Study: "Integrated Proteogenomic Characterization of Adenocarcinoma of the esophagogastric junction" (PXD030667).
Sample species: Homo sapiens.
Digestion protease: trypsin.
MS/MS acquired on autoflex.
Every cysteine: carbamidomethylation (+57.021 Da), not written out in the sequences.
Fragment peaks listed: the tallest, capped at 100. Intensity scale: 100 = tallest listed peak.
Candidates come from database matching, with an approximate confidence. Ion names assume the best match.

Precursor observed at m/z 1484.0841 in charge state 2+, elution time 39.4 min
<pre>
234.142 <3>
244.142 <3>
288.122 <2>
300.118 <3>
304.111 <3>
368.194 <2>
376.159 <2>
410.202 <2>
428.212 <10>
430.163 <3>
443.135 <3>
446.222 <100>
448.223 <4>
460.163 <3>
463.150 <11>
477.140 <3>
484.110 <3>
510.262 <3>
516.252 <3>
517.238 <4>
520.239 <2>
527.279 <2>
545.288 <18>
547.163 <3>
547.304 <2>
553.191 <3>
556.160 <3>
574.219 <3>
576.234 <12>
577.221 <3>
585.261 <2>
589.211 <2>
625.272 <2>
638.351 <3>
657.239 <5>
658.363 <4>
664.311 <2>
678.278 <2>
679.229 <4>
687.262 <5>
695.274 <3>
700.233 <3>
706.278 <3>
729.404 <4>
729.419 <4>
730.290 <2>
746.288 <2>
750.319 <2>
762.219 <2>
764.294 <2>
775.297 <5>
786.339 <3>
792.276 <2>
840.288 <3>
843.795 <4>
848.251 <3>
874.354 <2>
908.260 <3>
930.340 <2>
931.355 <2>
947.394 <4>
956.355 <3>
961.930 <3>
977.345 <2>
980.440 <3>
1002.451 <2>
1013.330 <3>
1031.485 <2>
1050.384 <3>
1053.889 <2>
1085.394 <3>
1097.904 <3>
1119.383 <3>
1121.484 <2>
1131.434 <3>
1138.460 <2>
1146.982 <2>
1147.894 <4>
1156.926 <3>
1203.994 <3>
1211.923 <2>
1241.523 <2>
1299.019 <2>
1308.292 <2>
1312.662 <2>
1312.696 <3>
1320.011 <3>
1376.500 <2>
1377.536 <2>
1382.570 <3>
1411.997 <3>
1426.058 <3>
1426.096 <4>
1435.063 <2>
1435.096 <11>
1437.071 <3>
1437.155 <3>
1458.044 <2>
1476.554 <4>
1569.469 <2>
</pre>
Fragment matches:
234.142,y2 +SK
446.222,y4 +PD
545.288,y5 +V
729.419,y7 +AL
1131.434,y20^2
1426.058,y25^2
463.150,b4
576.234,b5 +L
1119.383,b19^2
428.212,y4-18
527.279,y5-18
1146.982,y21-98^2
687.262,b6-18
300.118,internal PDS
304.111,internal SSE
Potential peptides: {"DTMDLES(ph)SSSEEEKEDDDDALVPDSK via the M+1 peak": "very weak", "DTMDLESS(ph)SSEEEKEDDDDALVPDSK via the M+1 peak": "very weak", "DTMDLESSSS(ph)EEEKEDDDDALVPDSK via the M+1 peak": "very weak", "DTMDLESSS(ph)SEEEKEDDDDALVPDSK via the M+1 peak": "very weak"}
Source protein: Transport and Golgi organization protein 1 homolog (MIA3, Q5JRA6); Residues: 399-424; Protein's organism: Homo sapiens; Measured neutral mass: 2966.154 Da (M+1 peak)